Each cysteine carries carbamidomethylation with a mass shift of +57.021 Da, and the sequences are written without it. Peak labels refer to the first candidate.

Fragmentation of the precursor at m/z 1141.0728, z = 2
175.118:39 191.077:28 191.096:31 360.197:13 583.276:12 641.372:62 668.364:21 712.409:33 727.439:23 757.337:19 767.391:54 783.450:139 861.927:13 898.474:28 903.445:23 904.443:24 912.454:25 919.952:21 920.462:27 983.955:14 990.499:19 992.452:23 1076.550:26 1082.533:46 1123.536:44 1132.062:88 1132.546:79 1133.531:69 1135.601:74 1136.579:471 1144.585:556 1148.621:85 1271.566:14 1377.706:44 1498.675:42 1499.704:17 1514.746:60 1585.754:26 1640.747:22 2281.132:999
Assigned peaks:
mz,ion
175.118,y1
360.197,y3
641.372,y6
712.409,y7
767.391,b7
783.450,y8
861.927,y16^2
898.474,y9
903.445,y17-H2O^2
904.443,b8
912.454,y17^2
983.955,y18-NH3^2
992.452,y18^2
1132.062,parent-H2O^2
1132.546,parent-NH3^2
1133.531,b10
1148.621,y11
1377.706,y13
1498.675,b13
1514.746,y14
1585.754,y15
1640.747,b15
2281.132,parent
Peptide matches:
1. AIICTHAHNDHIDAAPALANR	strong
Molecular formula: C96H153N33O30S
Calculated mass: 2280.1182 Da
Precursor mass error: +5.6 ppm
Protein's organism: Streptomyces rimosus
Precursor neutral mass: 2280.131 Da
Order not shown by the fragments: A1-I3, N9-D10, H11-I12, P16-L18, A19-N20

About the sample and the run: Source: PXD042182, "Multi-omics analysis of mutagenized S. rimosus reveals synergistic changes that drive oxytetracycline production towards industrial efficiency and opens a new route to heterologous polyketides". Taxonomy: Streptomyces rimosus subsp. rimosus. The sample: material: cells. The protein sample was treated with trypsin for digestion. Measurements were performed with Q Exactive HF as the instrument. Fragments with a clear isotope pattern were recalculated as singly charged ions.